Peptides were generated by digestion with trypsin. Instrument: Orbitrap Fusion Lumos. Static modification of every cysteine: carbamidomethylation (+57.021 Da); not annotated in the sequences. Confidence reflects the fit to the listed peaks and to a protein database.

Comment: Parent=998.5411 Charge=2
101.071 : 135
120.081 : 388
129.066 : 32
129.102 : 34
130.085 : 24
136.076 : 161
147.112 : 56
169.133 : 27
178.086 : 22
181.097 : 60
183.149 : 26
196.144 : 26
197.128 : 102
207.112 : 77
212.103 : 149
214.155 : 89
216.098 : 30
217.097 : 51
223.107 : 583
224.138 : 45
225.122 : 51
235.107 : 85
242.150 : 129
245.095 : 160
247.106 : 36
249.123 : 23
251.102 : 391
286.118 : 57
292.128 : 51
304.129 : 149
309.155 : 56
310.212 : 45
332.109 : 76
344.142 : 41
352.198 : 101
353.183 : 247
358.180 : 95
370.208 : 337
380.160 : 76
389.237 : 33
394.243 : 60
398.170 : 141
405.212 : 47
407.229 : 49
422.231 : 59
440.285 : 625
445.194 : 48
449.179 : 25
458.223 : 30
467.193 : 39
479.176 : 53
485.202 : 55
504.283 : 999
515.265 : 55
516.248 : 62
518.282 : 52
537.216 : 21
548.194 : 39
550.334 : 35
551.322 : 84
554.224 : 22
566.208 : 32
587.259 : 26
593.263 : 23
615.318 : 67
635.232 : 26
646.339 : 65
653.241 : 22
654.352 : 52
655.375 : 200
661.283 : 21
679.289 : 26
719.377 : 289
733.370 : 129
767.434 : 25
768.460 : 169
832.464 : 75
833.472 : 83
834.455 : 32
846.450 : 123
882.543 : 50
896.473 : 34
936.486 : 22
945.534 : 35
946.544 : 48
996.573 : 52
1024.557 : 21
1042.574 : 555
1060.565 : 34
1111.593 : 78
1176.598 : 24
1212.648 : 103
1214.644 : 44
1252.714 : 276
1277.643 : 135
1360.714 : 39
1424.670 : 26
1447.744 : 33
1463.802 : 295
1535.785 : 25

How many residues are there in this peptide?
Number of residues: 18.

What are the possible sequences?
{"QLQYPNPLPVLSGAELEK": 0.99}

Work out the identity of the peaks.
a_1 (101.07), y_1-H2O (129.10), y_1-NH3 (130.09), imm(Y) (136.08), y_1 (147.11), a_2 (214.16), int(SGA) (216.10), b_2-H2O (224.14), b_2-NH3 (225.12), b_2 (242.15), int(PNP) (309.16), int(LPV) (310.21), b_3-H2O (352.20), b_3-NH3 (353.18), b_3 (370.21), y_3 (389.24), int(LQY) (405.21), b_4-H2O (515.27), b_4-NH3 (516.25), y_4 (518.28), y_6 (646.34), y_7 (733.37), y_8 (846.45), b_8-H2O (936.49), y_9 (945.53), y_10-H2O (1024.56), y_10 (1042.57), y_12 (1252.71), y_14 (1463.80)

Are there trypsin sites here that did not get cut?
Missed sites: 0.

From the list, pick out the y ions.
y1, y3, y4, y6, y7, y8, y9, y10, y12 and y14.